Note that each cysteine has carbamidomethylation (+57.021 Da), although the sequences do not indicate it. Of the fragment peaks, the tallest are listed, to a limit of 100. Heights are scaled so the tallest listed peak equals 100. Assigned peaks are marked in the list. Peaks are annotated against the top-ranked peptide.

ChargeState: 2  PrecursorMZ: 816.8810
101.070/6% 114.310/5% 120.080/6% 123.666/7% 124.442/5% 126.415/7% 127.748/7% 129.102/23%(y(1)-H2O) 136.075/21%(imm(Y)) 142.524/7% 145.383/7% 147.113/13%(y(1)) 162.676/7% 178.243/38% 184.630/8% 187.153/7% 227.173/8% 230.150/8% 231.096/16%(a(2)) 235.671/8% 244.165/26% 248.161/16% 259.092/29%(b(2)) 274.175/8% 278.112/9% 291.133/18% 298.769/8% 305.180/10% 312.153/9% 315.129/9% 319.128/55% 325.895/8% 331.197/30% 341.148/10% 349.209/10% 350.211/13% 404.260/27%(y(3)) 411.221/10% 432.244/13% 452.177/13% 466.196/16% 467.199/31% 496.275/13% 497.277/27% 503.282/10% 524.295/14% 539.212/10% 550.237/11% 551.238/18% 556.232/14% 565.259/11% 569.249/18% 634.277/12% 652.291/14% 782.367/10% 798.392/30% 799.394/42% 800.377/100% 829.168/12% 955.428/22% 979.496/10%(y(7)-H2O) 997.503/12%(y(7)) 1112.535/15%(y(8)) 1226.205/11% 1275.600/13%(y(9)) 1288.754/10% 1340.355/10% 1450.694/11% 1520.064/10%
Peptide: EEVYDW[+15.9949]YLDTRK [very low, 35%] / other [moderate, 65%]

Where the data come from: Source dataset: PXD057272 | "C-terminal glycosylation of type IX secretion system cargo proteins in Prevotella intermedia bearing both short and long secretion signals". This sample is of Prevotella intermedia ATCC 25611 = DSM 20706 origin. Sample conditions: strain: ATCC 25611; medium: brain-heart infusion and tryptic soy broth with hemin, vitamin K and cysteine; time: 24 h growth. The proteins had been digested by trypsin. For these measurements the instrument was Orbitrap Fusion Lumos.